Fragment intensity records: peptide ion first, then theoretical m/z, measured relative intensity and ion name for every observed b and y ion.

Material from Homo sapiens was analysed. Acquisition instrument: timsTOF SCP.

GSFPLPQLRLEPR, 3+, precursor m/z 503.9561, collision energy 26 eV
272.172 45 y2
504.801 80 y8(2+)
561.343 75 y9(2+)
609.870 100 y10(2+)
619.848 33 b11(2+)
670.399 39 y5
683.404 71 y11(2+)

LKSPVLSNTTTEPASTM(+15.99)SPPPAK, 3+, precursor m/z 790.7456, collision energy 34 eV
315.203 75 y3
412.255 32 y4
466.231 95 y9(2+)
509.308 100 y5
550.276 64 y11(2+)
596.340 8 y6
636.346 59 b12(2+)
638.424 42 b6
715.845 77 y14(2+)
725.456 78 b7
743.376 58 y7
814.430 73 b16(2+)
839.499 24 b8
844.423 46 y8
931.455 57 y9
931.464 58 b18(2+)
940.546 48 b9
1041.594 22 b10
1099.545 82 y11
1142.642 41 b11
1228.588 70 y12
1271.684 41 b12

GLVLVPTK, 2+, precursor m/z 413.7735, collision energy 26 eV
248.160 46 y2
270.181 43 b3
345.213 89 y3
444.282 100 y4
557.366 77 y5
656.434 47 y6

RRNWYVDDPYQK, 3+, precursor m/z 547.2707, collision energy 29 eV
313.210 16 b2
427.252 26 b3
432.709 26 y7(2+)
438.235 7 y3
438.235 16 b6(2+)
495.749 52 b7(2+)
535.287 72 y4
553.262 100 b8(2+)
601.789 13 b9(2+)
613.332 20 b4
650.314 15 y5
683.320 39 b10(2+)
747.350 67 b11(2+)
765.341 26 y6
864.410 18 y7
1105.517 11 b8

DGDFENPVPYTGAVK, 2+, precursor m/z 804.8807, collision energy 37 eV
288.083 47 b3
374.240 58 y4
435.151 20 b4
475.287 54 y5
564.194 50 b5
638.351 45 y6
678.237 51 b6
735.404 100 y7
775.289 21 b7
834.472 35 y8
874.358 33 b8
931.525 48 y9
1045.568 27 y10
1174.610 43 y11
1235.521 4 b11

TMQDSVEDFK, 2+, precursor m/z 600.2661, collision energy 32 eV
233.095 50 b2
294.181 100 y2
361.154 70 b3
409.208 79 y3
476.181 43 b4
538.251 91 y4
563.213 68 b5
637.319 45 y5
724.351 68 y6
839.378 64 y7
967.437 55 y8
1098.477 57 y9

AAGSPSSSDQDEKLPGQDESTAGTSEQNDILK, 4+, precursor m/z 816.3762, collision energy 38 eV
430.230 65 y7(2+)
473.746 100 y8(2+)
488.308 47 y4
730.409 12 y6
760.311 33 b9
859.452 25 y7
950.414 53 b19(2+)
1047.532 45 y9
1079.972 68 b22(2+)
1104.553 17 y10

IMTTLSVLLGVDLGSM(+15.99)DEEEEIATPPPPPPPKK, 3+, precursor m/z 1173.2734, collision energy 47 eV
346.180 57 b3
447.227 42 b4
477.792 60 y9(2+)
560.311 100 b5
647.343 29 b6
663.419 23 y6
746.412 53 b7
760.472 46 y7
857.524 6 y8
859.496 48 b8
954.577 49 y9
972.580 29 b9
1009.493 6 y18(2+)
1029.601 19 b10
1053.009 57 y19(2+)
1081.520 64 y20(2+)
1128.670 18 b11
1138.062 31 y21(2+)
1195.575 46 y22(2+)
1273.620 47 y24(2+)
1330.162 33 y25(2+)

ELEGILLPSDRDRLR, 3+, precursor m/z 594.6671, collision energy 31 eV
243.134 87 b2
429.198 72 b4
444.304 59 y3
507.776 78 y8(2+)
542.282 33 b5
559.331 36 y4
564.318 90 y9(2+)
620.860 57 y10(2+)
677.402 75 y11(2+)
705.912 100 y12(2+)
715.432 49 y5
770.434 82 y13(2+)
1067.562 6 b10

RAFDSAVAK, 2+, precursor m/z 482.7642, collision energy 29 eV
218.150 30 y2
317.218 25 y3
375.214 20 b3
388.255 27 y4
475.287 27 y5
490.241 71 b4
577.273 7 b5
590.314 25 y6
648.310 42 b6
747.378 100 b7
818.416 23 b8

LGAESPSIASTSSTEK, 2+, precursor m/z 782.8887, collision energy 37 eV
371.193 82 b4
458.225 48 b5
464.235 63 y4
551.267 57 y5
652.315 51 y6
739.347 100 y7
826.430 29 b9
923.468 63 y9
1107.553 59 y11
1394.665 23 y14

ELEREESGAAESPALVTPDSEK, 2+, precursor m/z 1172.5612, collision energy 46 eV
363.187 26 y3
575.267 30 y5
676.315 35 y6
775.383 63 y7
930.416 52 b8
1288.565 100 b12

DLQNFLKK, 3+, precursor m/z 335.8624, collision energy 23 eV
229.118 14 b2
275.208 33 y2
388.292 100 y3
389.235 65 y6(2+)
445.777 43 y7(2+)
471.220 34 b4
535.360 36 y4
649.403 23 y5
777.462 46 y6